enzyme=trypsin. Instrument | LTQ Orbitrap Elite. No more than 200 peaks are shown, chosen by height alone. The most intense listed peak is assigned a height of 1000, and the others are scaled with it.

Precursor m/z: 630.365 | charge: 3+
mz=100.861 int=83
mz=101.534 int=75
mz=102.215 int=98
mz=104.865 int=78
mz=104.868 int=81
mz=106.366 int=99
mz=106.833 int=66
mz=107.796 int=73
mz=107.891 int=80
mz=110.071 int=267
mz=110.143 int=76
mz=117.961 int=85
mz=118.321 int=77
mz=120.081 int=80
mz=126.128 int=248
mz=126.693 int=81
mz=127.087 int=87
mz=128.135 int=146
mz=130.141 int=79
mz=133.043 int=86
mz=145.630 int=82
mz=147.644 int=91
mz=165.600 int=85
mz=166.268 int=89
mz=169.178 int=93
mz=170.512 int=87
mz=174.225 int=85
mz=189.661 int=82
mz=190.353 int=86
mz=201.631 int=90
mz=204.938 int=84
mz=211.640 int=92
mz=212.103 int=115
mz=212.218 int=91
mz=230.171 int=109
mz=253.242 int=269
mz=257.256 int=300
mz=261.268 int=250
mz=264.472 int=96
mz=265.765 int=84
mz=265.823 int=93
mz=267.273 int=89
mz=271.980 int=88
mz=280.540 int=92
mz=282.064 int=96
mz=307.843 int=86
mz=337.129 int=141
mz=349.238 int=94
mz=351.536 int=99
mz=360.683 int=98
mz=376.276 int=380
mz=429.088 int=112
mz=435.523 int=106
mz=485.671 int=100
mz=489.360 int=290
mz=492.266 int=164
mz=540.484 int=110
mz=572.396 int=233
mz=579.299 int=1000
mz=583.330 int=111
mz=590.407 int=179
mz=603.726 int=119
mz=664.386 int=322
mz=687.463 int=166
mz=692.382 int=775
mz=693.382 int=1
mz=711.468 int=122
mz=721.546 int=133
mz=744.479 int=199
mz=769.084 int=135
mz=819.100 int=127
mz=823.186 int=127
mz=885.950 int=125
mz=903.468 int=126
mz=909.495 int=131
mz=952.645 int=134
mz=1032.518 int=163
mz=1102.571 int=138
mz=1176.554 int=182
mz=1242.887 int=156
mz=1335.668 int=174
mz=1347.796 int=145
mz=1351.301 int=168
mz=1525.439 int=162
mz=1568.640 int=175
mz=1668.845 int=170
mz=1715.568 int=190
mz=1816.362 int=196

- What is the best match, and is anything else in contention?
  #1 (tmt)-DFSIPGGELGPTLK(tmt)	99%

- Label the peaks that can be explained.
  b3: 579.30
b4: 692.38
y1: 376.28
a4: 664.39
y2: 489.36
tag reporter: 126.13
y3-H2O: 572.40
y5: 744.48
y3: 590.41
y4: 687.46
b2: 492.27
b8: 1032.52
tag reporter: 128.14
b7: 903.47
int(PGG): 212.10
cleaved tag: 230.17
Imm-F: 120.08
tag reporter: 130.14
b4 13C: 693.38

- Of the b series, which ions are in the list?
  b2, b3, b4, b7 and b8.

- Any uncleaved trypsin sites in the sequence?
  None present.

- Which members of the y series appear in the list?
  y1, y2, y3, y4 and y5.